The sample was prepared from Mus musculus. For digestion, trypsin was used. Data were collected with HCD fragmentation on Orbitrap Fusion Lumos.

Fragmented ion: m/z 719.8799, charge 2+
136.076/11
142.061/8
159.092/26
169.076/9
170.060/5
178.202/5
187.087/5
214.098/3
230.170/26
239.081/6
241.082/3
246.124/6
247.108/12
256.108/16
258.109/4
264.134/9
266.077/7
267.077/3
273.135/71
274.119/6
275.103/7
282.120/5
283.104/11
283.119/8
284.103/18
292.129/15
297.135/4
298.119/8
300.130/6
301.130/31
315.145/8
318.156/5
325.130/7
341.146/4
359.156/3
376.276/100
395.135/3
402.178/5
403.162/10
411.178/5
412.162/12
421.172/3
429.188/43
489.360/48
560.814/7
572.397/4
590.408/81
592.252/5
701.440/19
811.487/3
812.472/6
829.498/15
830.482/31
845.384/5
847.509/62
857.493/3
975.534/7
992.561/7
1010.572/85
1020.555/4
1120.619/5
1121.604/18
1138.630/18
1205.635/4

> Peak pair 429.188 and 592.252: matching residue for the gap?
The residue matching the gap of 163.064 is tyrosine (Y), residue mass 163.063.

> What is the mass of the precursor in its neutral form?
It comes to 1437.745 Da, via (m/z − 1.00728) × 2.

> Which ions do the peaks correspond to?
y1 376.276 | y6 1010.572 | y3 590.408 | a2 273.135 | y5 847.509 | y2 489.360 | b3 429.188 | b2 301.130 | y5-NH3 830.482 | cleaved tag 230.170 | imm. W 159.092 | y4-H2O 701.440 | y7 1138.630 | b2-NH3 284.103 | y7-NH3 1121.604 | y5-H2O 829.498 | int(QY) 292.129 | b3-NH3 412.162 | imm. Y 136.076 | int(YQE-H2O) 403.162 | int(QY-CO) 264.134 | b2-H2O 283.119 | int(WQ) 315.145 | y6-H2O 992.561 | y7-H2O++ 560.814 | y7-H2O 1120.619 | b4 592.252 | b3-H2O 411.178 | int(QE) 258.109 | int(QET-H2O) 341.146 | y3-H2O 572.397 | int(QET) 359.156 | int(YQE) 421.172

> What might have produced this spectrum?
NWQYQETIK[TMT6plex] (prob. 99%)